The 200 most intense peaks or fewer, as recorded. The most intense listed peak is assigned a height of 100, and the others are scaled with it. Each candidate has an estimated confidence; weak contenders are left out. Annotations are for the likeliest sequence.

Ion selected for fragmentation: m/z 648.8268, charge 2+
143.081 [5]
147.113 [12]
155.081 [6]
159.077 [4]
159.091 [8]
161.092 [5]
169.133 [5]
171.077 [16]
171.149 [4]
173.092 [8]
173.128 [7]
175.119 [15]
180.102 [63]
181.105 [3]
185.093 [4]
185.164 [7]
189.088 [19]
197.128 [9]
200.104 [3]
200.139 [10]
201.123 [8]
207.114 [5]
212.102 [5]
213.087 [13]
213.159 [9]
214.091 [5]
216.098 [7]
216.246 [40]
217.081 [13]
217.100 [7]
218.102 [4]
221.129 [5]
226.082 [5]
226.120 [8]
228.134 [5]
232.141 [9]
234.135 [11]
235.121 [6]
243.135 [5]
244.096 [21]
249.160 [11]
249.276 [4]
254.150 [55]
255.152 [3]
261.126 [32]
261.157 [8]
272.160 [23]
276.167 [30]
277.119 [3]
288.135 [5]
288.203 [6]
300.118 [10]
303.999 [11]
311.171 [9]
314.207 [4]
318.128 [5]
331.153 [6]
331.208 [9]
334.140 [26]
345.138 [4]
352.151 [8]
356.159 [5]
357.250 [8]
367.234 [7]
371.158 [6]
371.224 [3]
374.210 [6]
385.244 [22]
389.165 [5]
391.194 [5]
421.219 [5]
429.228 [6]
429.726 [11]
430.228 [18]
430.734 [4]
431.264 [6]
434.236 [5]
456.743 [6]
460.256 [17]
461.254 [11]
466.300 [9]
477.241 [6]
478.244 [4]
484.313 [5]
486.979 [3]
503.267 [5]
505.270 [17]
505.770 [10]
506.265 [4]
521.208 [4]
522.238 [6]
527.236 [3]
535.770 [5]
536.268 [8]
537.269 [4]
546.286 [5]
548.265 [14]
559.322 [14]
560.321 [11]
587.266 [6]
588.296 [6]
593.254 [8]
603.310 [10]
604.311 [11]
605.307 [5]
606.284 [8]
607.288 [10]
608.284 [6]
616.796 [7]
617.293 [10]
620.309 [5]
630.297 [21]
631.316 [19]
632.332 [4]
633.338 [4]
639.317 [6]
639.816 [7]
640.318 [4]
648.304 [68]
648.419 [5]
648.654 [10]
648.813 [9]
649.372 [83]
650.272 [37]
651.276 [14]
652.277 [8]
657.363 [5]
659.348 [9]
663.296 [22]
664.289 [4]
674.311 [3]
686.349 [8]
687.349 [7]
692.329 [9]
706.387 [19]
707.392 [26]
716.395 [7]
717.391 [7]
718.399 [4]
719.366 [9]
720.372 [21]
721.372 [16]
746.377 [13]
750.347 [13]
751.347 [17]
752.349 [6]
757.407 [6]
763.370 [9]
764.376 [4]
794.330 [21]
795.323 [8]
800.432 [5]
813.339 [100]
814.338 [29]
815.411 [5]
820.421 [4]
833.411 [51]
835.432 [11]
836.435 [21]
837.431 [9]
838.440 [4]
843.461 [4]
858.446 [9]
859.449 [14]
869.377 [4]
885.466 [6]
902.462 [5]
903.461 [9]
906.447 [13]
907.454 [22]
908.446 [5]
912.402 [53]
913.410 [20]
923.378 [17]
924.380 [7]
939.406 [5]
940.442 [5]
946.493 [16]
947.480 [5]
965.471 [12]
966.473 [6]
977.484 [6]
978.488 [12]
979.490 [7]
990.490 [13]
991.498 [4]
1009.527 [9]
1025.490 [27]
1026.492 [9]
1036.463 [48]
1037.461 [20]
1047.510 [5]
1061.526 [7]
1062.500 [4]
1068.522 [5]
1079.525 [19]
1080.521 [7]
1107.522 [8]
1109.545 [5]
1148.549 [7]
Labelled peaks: b2-H2O 155.081, b2 173.092, y1 175.119, b3-H2O 254.150, b3-H2O M+1 255.152, b3 272.160, y2 276.167, int. TVL 314.207, a4 357.250, b4-H2O 367.234, b4 385.244, y3 391.194, b5-H2O 466.300, b5 484.313, y5 593.254, precursor-H2O^2 639.816, precursor-H2O^2 M+1 640.318, y7-H2O 795.323, y7 813.339, y7 M+1 814.338, b9 906.447, y8 912.402, y8 M+1 913.410, y9 1025.490, y9 M+1 1026.492, y10-NH3 1107.522
Peptide matches:
1. ATVLVYGSDDTR | 0.99
PTMs: none
Elemental formula: C55H89N15O21
Monoisotopic mass: 1295.6357 Da
Error: +2.5 ppm
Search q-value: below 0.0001
Species: Bos taurus
Observed mass: 1295.639 Da
Order not fixed by the main ion series: A1-T2, Y6-G7, S8-D9
Probable co-eluting peptide: LM(ox)IEMDGTENK, 2+, precursor 648.79. Ions: y1 147.113, b2 261.126, y2 261.157, b3 374.210, y5 548.265, y6 663.296, y7 794.330, y8 923.378, y9 1036.463

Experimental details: organism=Bos taurus. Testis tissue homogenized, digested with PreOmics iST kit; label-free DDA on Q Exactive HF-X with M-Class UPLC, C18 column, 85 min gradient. Sample details: material: testes parenchyma. The enzyme used for digestion was trypsin. Fragmentation type: HCD.